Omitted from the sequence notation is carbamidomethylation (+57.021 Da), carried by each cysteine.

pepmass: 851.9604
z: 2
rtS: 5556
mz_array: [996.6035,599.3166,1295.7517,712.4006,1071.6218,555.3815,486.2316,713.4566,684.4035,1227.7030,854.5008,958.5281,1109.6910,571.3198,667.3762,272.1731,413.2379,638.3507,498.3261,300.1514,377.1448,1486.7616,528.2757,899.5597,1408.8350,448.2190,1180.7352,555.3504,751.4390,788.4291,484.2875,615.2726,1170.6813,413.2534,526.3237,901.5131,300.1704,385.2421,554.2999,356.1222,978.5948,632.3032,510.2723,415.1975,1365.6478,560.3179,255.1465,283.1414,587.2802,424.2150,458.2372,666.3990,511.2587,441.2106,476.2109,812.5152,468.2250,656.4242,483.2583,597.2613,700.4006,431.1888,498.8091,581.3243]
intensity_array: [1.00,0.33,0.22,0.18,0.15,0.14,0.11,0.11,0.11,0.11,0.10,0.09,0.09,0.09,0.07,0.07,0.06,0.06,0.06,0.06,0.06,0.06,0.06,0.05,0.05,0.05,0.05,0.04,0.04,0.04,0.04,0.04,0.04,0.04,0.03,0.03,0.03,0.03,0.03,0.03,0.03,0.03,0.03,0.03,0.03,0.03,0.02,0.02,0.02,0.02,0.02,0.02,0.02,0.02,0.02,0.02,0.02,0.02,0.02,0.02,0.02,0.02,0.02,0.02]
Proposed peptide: FDNVGVLGLDLWQVK
Confidence in the match: 0.50
Also possible: FDNVGVIGLDLWQVK (0.50)
The I/L forms fit the peaks equally well.
Precursor neutral mass: 1701.906 Da
Assigned peaks for the first candidate: [(712.4006, "y13-NH3^2+"), (1071.6218, "y9"), (1227.7030, "y11"), (958.5281, "y8"), (377.1448, "b3"), (448.2190, "a4"), (788.4291, "y6"), (615.2726, "b6-NH3"), (1170.6813, "y10"), (901.5131, "y7"), (632.3032, "b6"), (560.3179, "y4"), (476.2109, "b4")]

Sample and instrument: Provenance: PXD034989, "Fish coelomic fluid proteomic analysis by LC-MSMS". Digestion: trypsin. The mass spectrometer was timsTOF Pro.